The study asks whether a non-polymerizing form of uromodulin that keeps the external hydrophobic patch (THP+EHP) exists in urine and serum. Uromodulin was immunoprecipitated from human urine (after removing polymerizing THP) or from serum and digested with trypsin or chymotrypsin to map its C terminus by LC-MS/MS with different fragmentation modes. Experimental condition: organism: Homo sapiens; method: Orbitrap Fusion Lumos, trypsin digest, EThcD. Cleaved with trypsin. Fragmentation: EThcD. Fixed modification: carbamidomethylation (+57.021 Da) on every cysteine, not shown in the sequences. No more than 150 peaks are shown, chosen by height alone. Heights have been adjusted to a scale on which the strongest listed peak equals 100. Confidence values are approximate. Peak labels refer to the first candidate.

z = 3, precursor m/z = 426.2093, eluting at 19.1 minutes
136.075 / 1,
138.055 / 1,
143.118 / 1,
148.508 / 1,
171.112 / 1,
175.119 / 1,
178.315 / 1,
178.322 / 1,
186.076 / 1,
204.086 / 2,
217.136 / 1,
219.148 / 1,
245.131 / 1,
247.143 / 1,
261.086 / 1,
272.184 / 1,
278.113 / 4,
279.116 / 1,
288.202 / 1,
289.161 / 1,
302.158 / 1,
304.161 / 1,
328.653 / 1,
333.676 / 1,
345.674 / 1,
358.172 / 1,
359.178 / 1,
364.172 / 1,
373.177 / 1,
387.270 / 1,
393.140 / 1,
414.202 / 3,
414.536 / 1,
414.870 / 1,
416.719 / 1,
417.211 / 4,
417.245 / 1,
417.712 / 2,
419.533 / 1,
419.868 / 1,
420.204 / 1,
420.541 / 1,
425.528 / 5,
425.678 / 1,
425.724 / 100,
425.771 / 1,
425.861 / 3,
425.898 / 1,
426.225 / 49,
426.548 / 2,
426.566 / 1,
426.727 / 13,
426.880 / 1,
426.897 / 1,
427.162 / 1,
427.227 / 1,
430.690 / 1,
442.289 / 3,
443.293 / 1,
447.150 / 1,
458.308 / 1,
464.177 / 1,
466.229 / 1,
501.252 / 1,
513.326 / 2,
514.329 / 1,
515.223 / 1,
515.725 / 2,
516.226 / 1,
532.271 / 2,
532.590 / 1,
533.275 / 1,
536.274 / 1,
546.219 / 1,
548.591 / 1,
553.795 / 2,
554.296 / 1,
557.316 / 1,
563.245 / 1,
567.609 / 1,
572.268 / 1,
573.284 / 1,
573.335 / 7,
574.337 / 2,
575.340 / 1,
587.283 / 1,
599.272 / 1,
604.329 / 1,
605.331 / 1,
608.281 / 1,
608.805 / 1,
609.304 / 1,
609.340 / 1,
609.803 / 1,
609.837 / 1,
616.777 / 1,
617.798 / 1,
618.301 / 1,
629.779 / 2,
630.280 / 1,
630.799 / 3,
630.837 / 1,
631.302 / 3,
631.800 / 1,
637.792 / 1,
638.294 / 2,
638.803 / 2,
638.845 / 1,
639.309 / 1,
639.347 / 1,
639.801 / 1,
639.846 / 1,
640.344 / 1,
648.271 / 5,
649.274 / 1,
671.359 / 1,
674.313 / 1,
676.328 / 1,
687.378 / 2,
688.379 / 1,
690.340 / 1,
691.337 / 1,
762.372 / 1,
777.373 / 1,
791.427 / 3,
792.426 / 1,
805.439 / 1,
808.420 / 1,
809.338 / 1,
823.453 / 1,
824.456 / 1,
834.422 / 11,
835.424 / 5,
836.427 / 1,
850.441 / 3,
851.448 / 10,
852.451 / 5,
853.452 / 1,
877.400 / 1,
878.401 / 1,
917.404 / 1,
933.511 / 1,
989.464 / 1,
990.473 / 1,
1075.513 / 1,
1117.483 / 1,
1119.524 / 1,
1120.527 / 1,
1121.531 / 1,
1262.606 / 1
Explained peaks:
175.119  y1+
304.161  y2+
417.245  y3+
532.271  y4+
302.158  y5++
690.340  y6+
345.674  y6++
777.373  y7+
989.464  z9+
573.284  z10++
587.283  b5+
674.313  b6+
373.177  b7++
430.690  b8++
289.161  c2+
762.372  c7+
877.400  c8+
1119.524  c10+
990.473  z9+H+
328.653  b6-H2O++
364.172  b7-H2O++
420.204  precursor-H2O+++
420.541  precursor-H2O+++ M+1
533.275  y4+ M+1
878.401  c8+ M+1
1120.527  c10+ M+1
1121.531  c10+ M+2
ID: DREVSSADLER, very high
Modified residues: none | Molecular formula: C50H85N17O22 | Error: +0.4 ppm | Backbone bonds with an ion: 9 of 10 | Observed mass: 1275.606 Da | Order taken from the database: E3-V4
Further peaks fit a co-eluting peptide: YNDAVIR (2+, m/z 425.73): b2+ 278.113, y2+ 288.202, y3+ 387.270, b3+ 393.140, y4+ 458.308, b4+ 464.177, b5+ 563.245, y5+ 573.335, b6+ 676.328, y6+ 687.378